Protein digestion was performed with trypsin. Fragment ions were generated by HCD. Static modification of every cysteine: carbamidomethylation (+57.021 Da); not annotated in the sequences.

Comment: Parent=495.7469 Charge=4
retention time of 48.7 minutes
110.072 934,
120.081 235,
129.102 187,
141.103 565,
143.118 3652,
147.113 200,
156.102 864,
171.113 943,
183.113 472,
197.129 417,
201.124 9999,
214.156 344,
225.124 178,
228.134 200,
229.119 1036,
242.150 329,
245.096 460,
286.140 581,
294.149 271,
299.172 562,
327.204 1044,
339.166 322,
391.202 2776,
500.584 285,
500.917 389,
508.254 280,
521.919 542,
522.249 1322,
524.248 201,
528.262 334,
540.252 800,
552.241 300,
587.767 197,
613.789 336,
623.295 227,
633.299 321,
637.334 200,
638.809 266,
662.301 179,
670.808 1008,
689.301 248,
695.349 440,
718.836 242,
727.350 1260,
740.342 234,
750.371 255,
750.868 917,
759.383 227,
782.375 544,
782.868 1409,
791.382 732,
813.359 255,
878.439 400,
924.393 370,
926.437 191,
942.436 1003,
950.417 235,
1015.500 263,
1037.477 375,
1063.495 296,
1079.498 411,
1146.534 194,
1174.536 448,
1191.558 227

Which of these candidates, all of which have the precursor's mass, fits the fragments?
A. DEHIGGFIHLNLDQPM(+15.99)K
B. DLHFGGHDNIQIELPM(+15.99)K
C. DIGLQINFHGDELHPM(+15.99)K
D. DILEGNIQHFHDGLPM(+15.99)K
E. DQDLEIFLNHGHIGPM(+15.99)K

(C)

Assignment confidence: confident, 99%
Matched peaks:
Imm-H 110.07
Imm-F 120.08
y1-H2O 129.10
int. IG-CO 143.12
y1 147.11
int. IG 171.11
a2 201.12
int. LQ-CO 214.16
int. IN 228.13
b2 229.12
int. LQ 242.15
int. PM(+15.99) 245.10
b3 286.14
y2 294.15
int. GLQ 299.17
y3-CH4SO 327.20
y3 391.20
y9-CH4SO++ 508.25
y4 528.26
y9++ 540.25
y10++ 613.79
y11-CH4SO++ 638.81
y11-NH3++ 662.30
y11++ 670.81
y12-CH4SO++ 695.35
y12-NH3++ 718.84
y12++ 727.35
y13-CH4SO++ 759.38
y13-H2O++ 782.38
y13-NH3++ 782.87
y13++ 791.38
y8-CH4SO 878.44
y8 942.44
y9-CH4SO 1015.50
y9 1079.50